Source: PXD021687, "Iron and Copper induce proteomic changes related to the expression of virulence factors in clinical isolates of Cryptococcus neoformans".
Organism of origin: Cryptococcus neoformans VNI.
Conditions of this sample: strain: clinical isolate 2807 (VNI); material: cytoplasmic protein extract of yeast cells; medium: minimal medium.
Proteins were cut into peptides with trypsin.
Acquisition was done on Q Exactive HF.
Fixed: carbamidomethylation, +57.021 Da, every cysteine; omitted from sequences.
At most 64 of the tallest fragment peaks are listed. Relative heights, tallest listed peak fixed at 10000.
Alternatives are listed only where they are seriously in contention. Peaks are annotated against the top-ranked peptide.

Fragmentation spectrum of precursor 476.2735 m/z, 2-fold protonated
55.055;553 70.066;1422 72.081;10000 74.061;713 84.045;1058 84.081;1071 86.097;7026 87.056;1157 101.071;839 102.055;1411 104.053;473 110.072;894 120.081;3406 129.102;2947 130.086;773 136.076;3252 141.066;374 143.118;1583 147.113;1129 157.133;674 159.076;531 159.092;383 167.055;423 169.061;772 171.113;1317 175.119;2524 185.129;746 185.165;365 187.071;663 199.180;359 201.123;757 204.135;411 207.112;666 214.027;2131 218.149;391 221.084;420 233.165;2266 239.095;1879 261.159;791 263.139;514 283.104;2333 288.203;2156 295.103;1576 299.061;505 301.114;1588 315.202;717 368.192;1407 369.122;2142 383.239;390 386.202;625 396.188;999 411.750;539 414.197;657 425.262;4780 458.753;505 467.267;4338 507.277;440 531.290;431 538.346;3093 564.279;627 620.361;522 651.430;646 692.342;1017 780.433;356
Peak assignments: 84.045 (E-H2O immonium) | 86.097 (L/I immonium) | 87.056 (N immonium) | 102.055 (a1+) | 110.072 (H immonium) | 159.076 (a2+) | 169.061 (b2-H2O+) | 175.119 (y1+) | 187.071 (b2+) | 283.104 (b3-H2O+) | 288.203 (y2+) | 301.114 (b3+) | 383.239 (y6++) | 386.202 (a4+) | 396.188 (b4-H2O+) | 411.750 (y7++) | 414.197 (b4+) | 425.262 (y3+) | 467.267 (p-H2O++) | 538.346 (y4+) | 651.430 (y5+)
Assignment: EGNLLHLR
Conf.: very strong
Lower-ranked matches: none
Mods: none
Formula: C41H70N14O12
Error: +2.8 ppm
From protein: Staphylococcal nuclease domain-containing protein 1 (CNAG_03742, J9VFU9)
Location: 870-877
Taxon: Cryptococcus neoformans
Order not shown by the fragments: none